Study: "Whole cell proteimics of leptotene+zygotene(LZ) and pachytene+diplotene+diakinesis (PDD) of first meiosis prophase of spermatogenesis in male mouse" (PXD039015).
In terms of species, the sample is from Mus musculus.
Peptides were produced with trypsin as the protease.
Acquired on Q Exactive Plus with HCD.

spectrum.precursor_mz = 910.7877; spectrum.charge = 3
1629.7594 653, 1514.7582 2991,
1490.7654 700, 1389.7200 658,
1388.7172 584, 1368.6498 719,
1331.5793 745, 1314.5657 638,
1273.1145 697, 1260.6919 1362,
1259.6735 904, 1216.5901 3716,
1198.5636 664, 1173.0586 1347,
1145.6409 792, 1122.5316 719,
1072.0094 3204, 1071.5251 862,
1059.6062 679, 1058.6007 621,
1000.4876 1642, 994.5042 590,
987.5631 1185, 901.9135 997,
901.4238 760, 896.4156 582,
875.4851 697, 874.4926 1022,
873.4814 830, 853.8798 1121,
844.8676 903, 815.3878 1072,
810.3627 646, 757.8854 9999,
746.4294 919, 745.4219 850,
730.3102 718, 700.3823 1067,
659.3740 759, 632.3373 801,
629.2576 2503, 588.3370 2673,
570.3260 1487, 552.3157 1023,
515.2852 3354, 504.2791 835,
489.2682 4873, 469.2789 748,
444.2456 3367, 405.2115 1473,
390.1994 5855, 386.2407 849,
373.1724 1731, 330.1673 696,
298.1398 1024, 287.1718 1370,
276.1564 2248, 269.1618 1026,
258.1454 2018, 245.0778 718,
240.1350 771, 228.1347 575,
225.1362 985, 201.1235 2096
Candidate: GKTVTTPWTEDPRLFADQGDAPAEK (90%)
Modifications: none
Molecular formula: C120H184N32O41
Calculated monoisotopic mass: 2729.3297 Da
Explained intensity: 55%
Cleavages seen: 10 of 24
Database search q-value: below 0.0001
Measured neutral mass: 2729.341 Da
Order taken from the database: G1-K2, P7-D11, P12-D17, Q18-D20, P22-A23, E24-K25
Peak identities: 201.1235 -> TV internal, 240.1350 -> APA internal, 245.0778 -> ED internal, 258.1454 -> y5++, 269.1618 -> b3-H2O, 276.1564 -> y2, 287.1718 -> b3, 298.1398 -> PAE internal, 330.1673 -> y3-NH3, 386.2407 -> b4, 444.2456 -> y4, 469.2789 -> b5-H2O, 515.2852 -> y5, 570.3260 -> b6-H2O, 588.3370 -> b6, 629.2576 -> PWTED internal, 700.3823 -> PRLFAD internal, 757.8854 -> y14++, 815.3878 -> y8, 1072.0094 -> y19++, 1122.5316 -> y20++, 1173.0586 -> y21++, 1216.5901 -> b11, 1273.1145 -> y23++, 1514.7582 -> y14